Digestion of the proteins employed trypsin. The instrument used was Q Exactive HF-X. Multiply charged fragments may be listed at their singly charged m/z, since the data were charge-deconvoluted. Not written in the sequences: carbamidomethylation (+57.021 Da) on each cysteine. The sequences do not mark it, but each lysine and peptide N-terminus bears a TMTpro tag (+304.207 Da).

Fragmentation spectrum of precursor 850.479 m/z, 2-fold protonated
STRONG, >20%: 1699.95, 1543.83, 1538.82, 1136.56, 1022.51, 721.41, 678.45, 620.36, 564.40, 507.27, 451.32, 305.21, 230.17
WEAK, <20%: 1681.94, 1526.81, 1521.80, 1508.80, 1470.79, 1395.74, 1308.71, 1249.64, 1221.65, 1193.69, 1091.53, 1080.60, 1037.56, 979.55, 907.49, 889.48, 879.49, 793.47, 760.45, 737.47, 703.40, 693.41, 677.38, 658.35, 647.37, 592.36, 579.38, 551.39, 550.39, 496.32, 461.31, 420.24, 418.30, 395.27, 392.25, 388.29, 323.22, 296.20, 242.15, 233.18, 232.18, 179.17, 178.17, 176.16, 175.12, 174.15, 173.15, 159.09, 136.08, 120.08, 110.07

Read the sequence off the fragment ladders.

The precursor ion at m/z 850.479 carries charge 2+, so its neutral mass is 1698.943 Da.

y series, read from the C-terminus, starting from water plus a proton (19.018):
y1 451.32: +432.30 = K(+304.21)
y2 564.40: +113.08 = L/I
y3 678.45: +114.05 = N
y4 793.47: +115.02 = D
y5 979.55: +186.08 = W
y6 1080.60: +101.05 = T
y7 1193.69: +113.09 = L/I
y8 1308.71: +115.02 = D
Last y ion to whole peptide (MH+): 391.24 = S with the terminal +304.21

b-ion series, N-terminus onward, starting at 1.007 (a proton):
b1 392.25: +391.24 = S with the terminal +304.21
b2 507.27: +115.02 = D
b3 620.36: +113.09 = L/I
b4 721.41: +101.05 = T
b5 907.49: +186.08 = W
b6 1022.51: +115.02 = D
b7 1136.56: +114.05 = N
b8 1249.64: +113.08 = L/I
Difference between MH+ less water and the last b ion: 432.30 = K(+304.21)

Calculated mass 1698.944 Da; matched peptide SDLTWDNLK. Note that the steps do not separate L from I.

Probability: 99%
Fragment ions: {"451.32": "y1", "507.27": "b2", "1699.95": "prec", "1022.51": "b6", "305.21": "whole tag", "678.45": "y3", "721.41": "b4", "1136.56": "b7", "620.36": "b3", "564.40": "y2", "793.47": "y4", "979.55": "y5", "392.25": "b1", "1080.60": "y6", "1249.64": "b8", "703.40": "b4-18", "1193.69": "y7", "907.49": "b5", "879.49": "a5", "693.41": "a4", "889.48": "b5-18", "1308.71": "y8", "1221.65": "a8", "159.09": "W immonium", "592.36": "a3"}